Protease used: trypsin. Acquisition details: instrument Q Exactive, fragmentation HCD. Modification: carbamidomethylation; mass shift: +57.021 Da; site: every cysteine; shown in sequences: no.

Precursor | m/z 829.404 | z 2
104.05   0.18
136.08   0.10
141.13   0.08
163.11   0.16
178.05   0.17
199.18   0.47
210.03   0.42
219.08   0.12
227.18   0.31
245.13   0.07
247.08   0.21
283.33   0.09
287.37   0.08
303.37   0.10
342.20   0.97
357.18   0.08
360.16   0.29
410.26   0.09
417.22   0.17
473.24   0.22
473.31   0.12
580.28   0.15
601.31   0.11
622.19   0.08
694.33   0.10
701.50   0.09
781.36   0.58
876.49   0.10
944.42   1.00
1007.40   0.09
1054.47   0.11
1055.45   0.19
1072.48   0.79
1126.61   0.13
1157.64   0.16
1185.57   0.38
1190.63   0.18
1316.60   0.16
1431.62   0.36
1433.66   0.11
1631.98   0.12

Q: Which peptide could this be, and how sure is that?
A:
- ILDMLQYSNYGANR	99%

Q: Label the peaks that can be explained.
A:
m/z 944.42: y(8)
m/z 342.20: b(3)
m/z 1072.48: y(9)
m/z 781.36: y(7)
m/z 199.18: a(2)
m/z 1185.57: y(10)
m/z 1431.62: y(12)
m/z 227.18: b(2)
m/z 360.16: internal-LDM
m/z 473.24: b(4)
m/z 247.08: internal-DM
m/z 1055.45: y(9)-NH3
m/z 104.05: imm M
m/z 417.22: y(4)
m/z 1316.60: y(11)
m/z 219.08: internal-DM-CO
m/z 1054.47: y(9)-H2O
m/z 694.33: y(6)
m/z 136.08: imm Y
m/z 245.13: internal-ML

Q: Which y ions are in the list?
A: y4, y6, y7, y8, y9, y10, y11 and y12.

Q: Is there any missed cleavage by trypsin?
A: Count: 0.